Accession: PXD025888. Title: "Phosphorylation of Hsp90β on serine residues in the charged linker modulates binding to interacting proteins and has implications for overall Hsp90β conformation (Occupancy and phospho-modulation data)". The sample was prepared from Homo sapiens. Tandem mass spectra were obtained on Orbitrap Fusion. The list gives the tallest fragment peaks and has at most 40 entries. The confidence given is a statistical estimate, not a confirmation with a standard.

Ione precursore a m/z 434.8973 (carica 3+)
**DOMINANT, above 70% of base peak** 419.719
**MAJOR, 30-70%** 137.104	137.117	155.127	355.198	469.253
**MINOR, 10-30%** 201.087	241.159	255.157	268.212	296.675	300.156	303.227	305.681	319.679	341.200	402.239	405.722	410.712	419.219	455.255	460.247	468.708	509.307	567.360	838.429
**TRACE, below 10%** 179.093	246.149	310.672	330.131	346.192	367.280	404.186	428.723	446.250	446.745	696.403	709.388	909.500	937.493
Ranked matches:
1. R[Label:13C(6)15N(4)]K[Label:13C(6)15N(2)]S[Phospho]HEAEVLK[Label:13C(6)15N(2)] - confident
PTMs: a heavy SILAC label on R1, a heavy SILAC label on K2, phosphorylation on S3 and a heavy SILAC label on K10
Elemental formula: C33[13C]18H90N9[15N]8O19P
Precursor error: -0.2 ppm
Protein match: Stathmin (STMN1, P16949)
Residues: 61-70
Organism: Homo sapiens
Residues the ladder does not order: R1-K2, S3-H4
Fragment assignments:
419.72 b7-H3PO4++
137.12 y1-H2O
155.13 y1
469.25 b8-H3PO4++
355.20 b6-H3PO4++
255.16 b4-H3PO4++
303.23 b2
319.68 b5-H3PO4++
402.24 prec-H3PO4+++
838.43 b7-H3PO4
268.21 y2
567.36 y5
201.09 internal EA
509.31 b4-H3PO4
468.71 b7++
300.16 internal AEV
696.40 y6
367.28 y3
937.49 b8-H3PO4
330.13 internal EAE
709.39 b6-H3PO4
404.19 b6++